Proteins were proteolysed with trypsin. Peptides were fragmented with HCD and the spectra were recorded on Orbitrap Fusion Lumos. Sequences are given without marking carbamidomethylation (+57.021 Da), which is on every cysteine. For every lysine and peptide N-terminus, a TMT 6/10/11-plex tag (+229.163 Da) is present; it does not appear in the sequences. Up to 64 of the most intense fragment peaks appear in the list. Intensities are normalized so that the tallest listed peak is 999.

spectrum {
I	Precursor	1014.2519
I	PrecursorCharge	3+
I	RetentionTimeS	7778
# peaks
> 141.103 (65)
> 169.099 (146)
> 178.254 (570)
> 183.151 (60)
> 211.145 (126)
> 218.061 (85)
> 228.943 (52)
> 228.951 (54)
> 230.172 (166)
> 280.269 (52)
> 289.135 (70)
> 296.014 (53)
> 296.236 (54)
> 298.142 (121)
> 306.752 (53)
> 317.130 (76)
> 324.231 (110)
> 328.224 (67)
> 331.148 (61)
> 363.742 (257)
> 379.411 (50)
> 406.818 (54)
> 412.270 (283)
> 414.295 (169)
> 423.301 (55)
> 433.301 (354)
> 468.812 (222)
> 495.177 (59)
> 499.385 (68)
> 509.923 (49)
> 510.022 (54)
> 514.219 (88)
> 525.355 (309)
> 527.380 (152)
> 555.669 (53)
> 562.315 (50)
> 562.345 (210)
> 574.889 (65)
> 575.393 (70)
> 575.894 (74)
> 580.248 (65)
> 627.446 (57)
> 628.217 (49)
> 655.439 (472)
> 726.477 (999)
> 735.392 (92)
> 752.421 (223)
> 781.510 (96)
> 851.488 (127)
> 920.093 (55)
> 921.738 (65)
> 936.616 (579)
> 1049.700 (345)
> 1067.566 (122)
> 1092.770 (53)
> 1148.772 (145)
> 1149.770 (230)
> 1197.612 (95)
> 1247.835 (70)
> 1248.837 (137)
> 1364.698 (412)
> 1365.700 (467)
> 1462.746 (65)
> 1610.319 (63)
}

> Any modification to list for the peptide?
Yes, namely oxidation to kynurenine on W21.

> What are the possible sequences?
ALLQAPLIVVLCGVPAESEVW(kyn)EGK
Chance of being right: 0.90

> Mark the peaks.
141.103 internal AP-CO; 169.099 internal AP; 183.151 internal PL-CO; 211.145 internal PL; 218.061 internal CG; 230.172 cleaved tag; 298.142 internal PAE; 317.130 internal CGV; 324.231 internal PLI; 331.148 internal LCG; 414.295 b2; 423.301 internal PLIV; 433.301 y2; 499.385 a3; 514.219 internal PAESE; 527.380 b3; 562.345 y3; 627.446 a4; 655.439 b4; 726.477 b5; 735.392 y4-NH3; 752.421 y4; 851.488 y5; 936.616 b7; 1049.700 b8; 1067.566 y7; 1148.772 b9; 1247.835 b10; 1364.698 y10; 1365.700 y10 isotope

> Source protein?
Nitroreductase (Dhaf_0372, B8G1R6), residues 72 to 95.